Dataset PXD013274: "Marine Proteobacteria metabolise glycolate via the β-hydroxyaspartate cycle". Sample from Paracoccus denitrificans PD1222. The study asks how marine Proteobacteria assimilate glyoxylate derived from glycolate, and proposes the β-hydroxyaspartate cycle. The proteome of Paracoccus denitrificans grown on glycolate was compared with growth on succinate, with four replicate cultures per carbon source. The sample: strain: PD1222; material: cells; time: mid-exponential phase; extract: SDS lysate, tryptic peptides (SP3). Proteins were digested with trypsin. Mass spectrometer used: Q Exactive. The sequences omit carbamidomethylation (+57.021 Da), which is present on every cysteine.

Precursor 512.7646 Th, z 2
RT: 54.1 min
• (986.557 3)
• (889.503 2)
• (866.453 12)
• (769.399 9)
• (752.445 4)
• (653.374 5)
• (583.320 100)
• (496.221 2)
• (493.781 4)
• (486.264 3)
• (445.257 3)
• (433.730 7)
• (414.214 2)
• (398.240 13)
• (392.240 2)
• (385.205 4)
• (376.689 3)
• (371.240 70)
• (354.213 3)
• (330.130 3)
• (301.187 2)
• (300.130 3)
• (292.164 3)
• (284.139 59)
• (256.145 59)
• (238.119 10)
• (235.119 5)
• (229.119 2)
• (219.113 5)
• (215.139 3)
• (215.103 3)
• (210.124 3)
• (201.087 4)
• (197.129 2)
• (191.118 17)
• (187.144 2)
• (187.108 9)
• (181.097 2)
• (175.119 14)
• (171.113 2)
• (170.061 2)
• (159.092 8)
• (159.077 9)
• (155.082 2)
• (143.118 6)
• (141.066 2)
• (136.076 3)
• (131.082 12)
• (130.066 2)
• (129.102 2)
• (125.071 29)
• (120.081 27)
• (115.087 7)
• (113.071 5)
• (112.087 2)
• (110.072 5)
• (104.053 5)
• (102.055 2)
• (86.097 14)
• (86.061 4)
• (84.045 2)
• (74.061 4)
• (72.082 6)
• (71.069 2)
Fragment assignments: y1+ (175.119), y3+ (371.240), y4+ (486.264), y5+ (583.320), y5++ (292.164), y6+ (769.399), y6++ (385.205), y7+ (866.453), y7++ (433.730), b2+ (159.077), y3-NH3+ (354.213), y6-NH3++ (376.689), b2-H2O+ (141.066), b3-H2O+ (238.119), a2+ (131.082), PV internal (197.129), PW-CO internal (256.145), PW internal (284.139), PWPD internal (496.221), V immonium (72.082), T immonium (74.061), R-NH3 immonium (112.087), W immonium (159.092)
Candidate: GTPWPDPVR - 99%
PTMs: none; Elemental formula: C47H69N13O13; Share of listed intensity explained: 65%; Bond coverage: 6 of 8; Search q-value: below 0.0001; Species: Paracoccus denitrificans; Stretches of unproven order: G1-T2, P7-V8